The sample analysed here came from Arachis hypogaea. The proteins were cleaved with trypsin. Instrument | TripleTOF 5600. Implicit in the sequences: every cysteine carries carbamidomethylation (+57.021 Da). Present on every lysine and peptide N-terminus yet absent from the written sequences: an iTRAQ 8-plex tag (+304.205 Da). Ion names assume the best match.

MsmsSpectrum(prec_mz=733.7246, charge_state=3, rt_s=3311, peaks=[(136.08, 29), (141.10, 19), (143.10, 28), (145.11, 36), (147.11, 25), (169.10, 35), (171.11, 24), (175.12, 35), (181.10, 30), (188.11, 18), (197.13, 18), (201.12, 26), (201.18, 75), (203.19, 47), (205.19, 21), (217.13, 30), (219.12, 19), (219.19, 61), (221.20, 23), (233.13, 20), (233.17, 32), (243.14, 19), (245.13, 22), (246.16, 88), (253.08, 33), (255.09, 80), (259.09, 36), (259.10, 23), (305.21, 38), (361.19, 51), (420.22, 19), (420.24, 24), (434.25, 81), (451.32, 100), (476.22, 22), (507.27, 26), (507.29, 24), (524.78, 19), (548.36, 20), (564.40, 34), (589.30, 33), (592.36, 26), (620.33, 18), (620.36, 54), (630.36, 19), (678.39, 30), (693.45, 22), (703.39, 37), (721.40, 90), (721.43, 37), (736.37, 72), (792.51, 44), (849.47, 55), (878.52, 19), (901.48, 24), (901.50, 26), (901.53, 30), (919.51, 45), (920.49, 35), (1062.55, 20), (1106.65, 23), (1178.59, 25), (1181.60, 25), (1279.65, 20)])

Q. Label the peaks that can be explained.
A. 721.40: b4, 246.16: y2, 736.37: y6, 849.47: y7, 620.36: b3, 361.19: y3, 919.51: b6, 305.21: intact tag, 703.39: b4-H2O, 175.12: y1, 920.49: y8, 589.30: y5, 181.10: y3(2+), 507.27: b2, 901.50: b6-H2O, 592.36: a3, 420.24: b1, 476.22: y4, 1062.55: y10

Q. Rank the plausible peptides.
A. DSLTPTFAAAALFIDN[+0.9840]AR
Probability: 99%

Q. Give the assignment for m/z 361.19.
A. At m/z 361.19: y3, corresponding to the last 3 residues (NAR), charge 1+.

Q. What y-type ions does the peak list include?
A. y1, y2, y3, y4, y5, y6, y7, y8 and y10.